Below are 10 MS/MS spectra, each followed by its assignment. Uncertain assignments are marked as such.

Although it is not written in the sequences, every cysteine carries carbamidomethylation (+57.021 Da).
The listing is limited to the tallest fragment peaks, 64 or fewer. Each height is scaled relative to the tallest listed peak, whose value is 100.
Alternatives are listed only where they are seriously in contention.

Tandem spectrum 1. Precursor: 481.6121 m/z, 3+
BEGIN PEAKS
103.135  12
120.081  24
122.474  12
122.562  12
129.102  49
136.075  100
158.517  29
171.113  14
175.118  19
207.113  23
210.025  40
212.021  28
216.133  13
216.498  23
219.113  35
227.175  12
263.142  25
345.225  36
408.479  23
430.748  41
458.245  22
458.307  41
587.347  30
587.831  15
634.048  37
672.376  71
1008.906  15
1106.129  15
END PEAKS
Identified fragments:
175.118 → y1
345.225 → y3
458.307 → y4
587.347 → y5
672.376 → y12^2+
129.102 → a2
Suggested sequence: VGLSKEEIELLGR, 0.90

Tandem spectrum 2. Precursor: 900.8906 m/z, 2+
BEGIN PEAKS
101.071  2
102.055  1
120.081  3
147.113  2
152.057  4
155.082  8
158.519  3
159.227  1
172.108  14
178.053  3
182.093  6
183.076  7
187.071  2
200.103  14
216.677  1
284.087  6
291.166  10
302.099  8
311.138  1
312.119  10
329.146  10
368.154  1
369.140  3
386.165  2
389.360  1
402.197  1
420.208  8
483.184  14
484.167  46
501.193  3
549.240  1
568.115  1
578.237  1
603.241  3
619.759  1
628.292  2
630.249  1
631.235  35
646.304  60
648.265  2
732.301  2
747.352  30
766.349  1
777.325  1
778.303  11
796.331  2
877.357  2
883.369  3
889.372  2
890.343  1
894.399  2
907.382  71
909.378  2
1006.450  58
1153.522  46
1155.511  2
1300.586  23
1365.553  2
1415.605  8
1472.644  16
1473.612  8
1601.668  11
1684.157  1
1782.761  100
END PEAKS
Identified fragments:
147.113 → y1
291.166 → y3
420.208 → y4
646.304 → y6
747.352 → y7
907.382 → y8
1006.450 → y9
1153.522 → y10
1300.586 → y11
1415.605 → y12
1472.644 → y13
1601.668 → y14
200.103 → b2
329.146 → b3
386.165 → b4
501.193 → b5
648.265 → b6
894.399 → b8
402.197 → y4-H2O
628.292 → y6-H2O
889.372 → y8-H2O
182.093 → b2-H2O
183.076 → b2-NH3
311.138 → b3-H2O
312.119 → b3-NH3
368.154 → b4-H2O
369.140 → b4-NH3
483.184 → b5-H2O
484.167 → b5-NH3
630.249 → b6-H2O
631.235 → b6-NH3
777.325 → b7-H2O
778.303 → b7-NH3
101.071 → a1
172.108 → a2
187.071 → int(EG)
284.087 → int(EGD-H2O)
302.099 → int(EGD)
102.055 → imm E
120.081 → imm F
Suggested sequence: QAEGDFFVCTPEEGSK, 0.99

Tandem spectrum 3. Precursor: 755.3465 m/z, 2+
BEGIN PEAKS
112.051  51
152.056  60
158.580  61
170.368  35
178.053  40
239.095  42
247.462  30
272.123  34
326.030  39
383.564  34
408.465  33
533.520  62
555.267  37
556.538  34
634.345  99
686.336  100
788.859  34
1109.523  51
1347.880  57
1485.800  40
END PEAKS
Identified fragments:
686.336 → y6
1109.523 → y9
555.267 → y9^2+
272.123 → b3
Suggested sequence: VGDEPYYPVNDNK, 0.90

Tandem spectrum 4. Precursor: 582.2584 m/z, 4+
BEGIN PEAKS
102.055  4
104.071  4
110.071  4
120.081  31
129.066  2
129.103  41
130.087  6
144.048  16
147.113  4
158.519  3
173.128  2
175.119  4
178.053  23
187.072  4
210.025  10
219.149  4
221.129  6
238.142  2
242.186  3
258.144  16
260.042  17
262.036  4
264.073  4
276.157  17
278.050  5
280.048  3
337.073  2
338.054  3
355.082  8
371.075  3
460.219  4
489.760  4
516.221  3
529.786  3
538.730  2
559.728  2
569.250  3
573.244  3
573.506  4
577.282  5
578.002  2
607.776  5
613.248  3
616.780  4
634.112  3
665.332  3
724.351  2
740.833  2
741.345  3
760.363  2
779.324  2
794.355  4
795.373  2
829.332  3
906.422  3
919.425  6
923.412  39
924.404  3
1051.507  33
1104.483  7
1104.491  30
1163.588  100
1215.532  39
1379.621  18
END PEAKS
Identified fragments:
147.113 → y1
276.157 → y2
577.282 → y5
724.351 → y6
1104.491 → y10
616.780 → y11^2+
1379.621 → y12
740.833 → y13^2+
129.103 → y1-H2O
130.087 → y1-NH3
258.144 → y2-H2O
1215.532 → y11-NH3
607.776 → y11-H2O^2+
613.248 → b5-NH3
538.730 → b9-H2O^2+
578.002 → precursor-NH3^4+
102.055 → imm E
110.071 → imm H
120.081 → imm F
Suggested sequence: QEKEDSETFQGEGHFSVDEK, 0.90

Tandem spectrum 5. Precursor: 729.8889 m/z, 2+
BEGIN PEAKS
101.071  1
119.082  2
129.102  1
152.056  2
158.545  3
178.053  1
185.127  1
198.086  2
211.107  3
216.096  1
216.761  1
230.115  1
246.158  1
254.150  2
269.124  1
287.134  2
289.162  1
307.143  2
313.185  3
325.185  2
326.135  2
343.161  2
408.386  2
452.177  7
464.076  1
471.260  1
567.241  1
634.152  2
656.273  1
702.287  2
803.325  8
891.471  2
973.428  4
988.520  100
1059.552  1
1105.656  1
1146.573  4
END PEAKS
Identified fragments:
246.158 → y2
891.471 → y8
988.520 → y9
1059.552 → y10
1146.573 → y11
185.127 → b2
313.185 → b3
471.260 → b5
198.086 → int(QS-H2O)
216.096 → int(QS)
269.124 → int(AQS-H2O)
287.134 → int(AQS)
101.071 → imm Q
Suggested sequence: LAQSAPPYGNTIAR, 0.90

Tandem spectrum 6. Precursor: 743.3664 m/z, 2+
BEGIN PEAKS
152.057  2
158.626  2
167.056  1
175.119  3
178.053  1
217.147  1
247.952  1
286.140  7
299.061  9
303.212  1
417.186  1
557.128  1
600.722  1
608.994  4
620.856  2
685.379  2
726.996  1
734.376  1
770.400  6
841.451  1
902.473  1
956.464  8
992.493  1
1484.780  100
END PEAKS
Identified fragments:
770.400 → y8
841.451 → y9
956.464 → y10
286.140 → b3
417.186 → b4
Suggested sequence: GIDMLDAPVSGGEPK, 0.90

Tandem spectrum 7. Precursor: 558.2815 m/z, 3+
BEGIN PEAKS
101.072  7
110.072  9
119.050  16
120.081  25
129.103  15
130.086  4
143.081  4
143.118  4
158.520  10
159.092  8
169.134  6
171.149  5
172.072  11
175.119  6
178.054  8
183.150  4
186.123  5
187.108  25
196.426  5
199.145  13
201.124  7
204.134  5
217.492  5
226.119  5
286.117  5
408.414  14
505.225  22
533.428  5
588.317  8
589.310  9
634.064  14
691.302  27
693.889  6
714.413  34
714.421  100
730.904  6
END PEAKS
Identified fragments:
204.134 → y2
505.225 → y5
691.302 → y6
172.072 → b2
286.117 → b3
129.103 → y1-H2O
130.086 → y1-NH3
186.123 → y2-H2O
187.108 → y2-NH3
101.072 → imm Q
159.092 → imm W
Suggested sequence: GNNVVVLGTQWGDEGK, 0.90

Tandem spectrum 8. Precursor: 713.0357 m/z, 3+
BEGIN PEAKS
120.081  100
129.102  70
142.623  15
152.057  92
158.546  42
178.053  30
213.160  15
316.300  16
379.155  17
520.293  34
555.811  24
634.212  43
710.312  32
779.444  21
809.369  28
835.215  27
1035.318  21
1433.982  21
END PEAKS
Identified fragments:
710.312 → y6
809.369 → y7
520.293 → b9^2+
555.811 → b10^2+
779.444 → b7-H2O
120.081 → imm F
Suggested sequence: ITRIEPSLEAAFVDYGAER, 0.60

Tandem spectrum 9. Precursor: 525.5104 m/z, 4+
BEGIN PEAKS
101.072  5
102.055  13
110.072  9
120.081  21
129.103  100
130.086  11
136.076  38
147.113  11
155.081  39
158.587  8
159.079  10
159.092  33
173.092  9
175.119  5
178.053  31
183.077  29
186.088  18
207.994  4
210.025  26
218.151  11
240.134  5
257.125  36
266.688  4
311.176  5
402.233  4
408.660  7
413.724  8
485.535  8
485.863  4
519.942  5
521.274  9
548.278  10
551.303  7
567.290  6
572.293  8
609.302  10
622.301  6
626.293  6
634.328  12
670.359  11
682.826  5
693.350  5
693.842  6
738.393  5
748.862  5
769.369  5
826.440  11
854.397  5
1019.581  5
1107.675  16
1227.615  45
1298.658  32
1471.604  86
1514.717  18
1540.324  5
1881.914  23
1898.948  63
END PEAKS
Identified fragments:
147.113 → y1
218.151 → y2
670.359 → y6
521.274 → y9^2+
1227.615 → y10
1298.658 → y11
693.350 → y12^2+
1514.717 → y13
548.278 → y14^3+
1898.948 → y17
129.103 → y1-H2O
130.086 → y1-NH3
748.862 → y13-H2O^2+
183.077 → b2-H2O
567.290 → b6-H2O
854.397 → b9-H2O
102.055 → a1
173.092 → a2
159.079 → int(SA)
186.088 → int(GQ)
257.125 → int(AGQ)
101.072 → imm Q
120.081 → imm F
136.076 → imm Y
159.092 → imm W
Suggested sequence: EAGQAKESAWNEKFAAYAK, 0.99

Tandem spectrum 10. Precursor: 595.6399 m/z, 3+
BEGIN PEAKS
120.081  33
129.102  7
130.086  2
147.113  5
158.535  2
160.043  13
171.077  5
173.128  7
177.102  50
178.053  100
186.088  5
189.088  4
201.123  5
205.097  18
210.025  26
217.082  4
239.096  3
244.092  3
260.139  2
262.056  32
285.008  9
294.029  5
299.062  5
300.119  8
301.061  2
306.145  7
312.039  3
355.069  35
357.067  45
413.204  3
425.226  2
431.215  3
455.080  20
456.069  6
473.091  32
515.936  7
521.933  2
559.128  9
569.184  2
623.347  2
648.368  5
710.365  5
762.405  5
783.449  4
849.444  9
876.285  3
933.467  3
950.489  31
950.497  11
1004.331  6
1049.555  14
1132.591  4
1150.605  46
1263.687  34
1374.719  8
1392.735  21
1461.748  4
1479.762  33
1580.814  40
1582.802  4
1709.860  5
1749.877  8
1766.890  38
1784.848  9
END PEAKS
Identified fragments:
147.113 → y1
648.368 → y7
762.405 → y8
849.444 → y9
425.226 → y9^2+
950.489 → y10
1049.555 → y11
1150.605 → y12
1263.687 → y13
1392.735 → y14
1479.762 → y15
1580.814 → y16
205.097 → b2
306.145 → b3
129.102 → y1-H2O
130.086 → y1-NH3
201.123 → y2-NH3
933.467 → y10-NH3
1132.591 → y12-H2O
623.347 → y13-H2O^2+
1374.719 → y14-H2O
1461.748 → y15-H2O
1709.860 → y17-H2O
177.102 → a2
171.077 → int(TS-H2O)
189.088 → int(TS)
217.082 → int(SE)
431.215 → int(TSEI)
120.081 → imm F
Suggested sequence: GFTSEITVTSNGKSASAK, 0.99

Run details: The sample was obtained from Escherichia coli. Protease: trypsin. What were the spectra measured on? Q Exactive Plus. Charge deconvolution was applied to those fragments whose charge was readable.